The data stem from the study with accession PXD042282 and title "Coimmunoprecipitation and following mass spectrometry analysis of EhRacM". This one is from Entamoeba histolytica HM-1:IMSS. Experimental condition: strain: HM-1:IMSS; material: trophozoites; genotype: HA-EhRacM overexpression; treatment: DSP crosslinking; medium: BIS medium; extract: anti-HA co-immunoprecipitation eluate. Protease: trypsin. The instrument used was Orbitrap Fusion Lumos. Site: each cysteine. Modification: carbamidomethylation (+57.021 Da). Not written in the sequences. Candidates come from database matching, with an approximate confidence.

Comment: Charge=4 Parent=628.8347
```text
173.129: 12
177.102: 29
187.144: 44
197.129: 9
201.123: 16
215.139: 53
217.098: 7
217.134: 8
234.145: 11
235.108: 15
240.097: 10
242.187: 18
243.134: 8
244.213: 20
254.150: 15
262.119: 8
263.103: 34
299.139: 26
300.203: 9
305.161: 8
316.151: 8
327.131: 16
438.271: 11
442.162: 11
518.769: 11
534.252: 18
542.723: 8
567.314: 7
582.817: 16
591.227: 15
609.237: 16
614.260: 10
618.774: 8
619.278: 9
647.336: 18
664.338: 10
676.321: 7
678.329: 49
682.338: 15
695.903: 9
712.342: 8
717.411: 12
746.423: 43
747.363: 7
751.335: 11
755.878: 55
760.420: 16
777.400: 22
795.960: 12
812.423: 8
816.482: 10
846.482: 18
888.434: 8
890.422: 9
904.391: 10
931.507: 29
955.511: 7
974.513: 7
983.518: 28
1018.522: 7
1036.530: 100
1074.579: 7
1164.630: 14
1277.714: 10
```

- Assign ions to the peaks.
  438.271 is y3 +YKK, 567.314 is y4 +E, 682.338 is y5 +D, 1036.530 is y9, 518.769 is y9²⁺, 1164.630 is y10 +K, 582.817 is y10²⁺, 1277.714 is y11 +L, 695.903 is y12²⁺ +L, 746.423 is y13²⁺ +T, 795.960 is y14²⁺ +V, 846.482 is y15²⁺ +T, 983.518 is y18²⁺ +GGC, 215.139 is b2 +LT, 1018.522 is y9-H2O, 974.513 is y18-H2O²⁺, 197.129 is b2-H2O, 254.150 is b3-H2O, 904.391 is b10-H2O, 187.144 is a2, 173.129 is int. TV-CO, 201.123 is int. TV, 242.187 is int. LK, 262.119 is int. GFG

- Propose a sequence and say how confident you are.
  LTGAGFGGCTVTLLKPSAVDEYKK (confidence 0.99)
Probable co-eluting peptide: FDIPSDHNSILLSDNAK (3+), giving 263.103 is b2, 534.252 is y5, 647.336 is y6, 760.420 is y7, 1074.579 is y10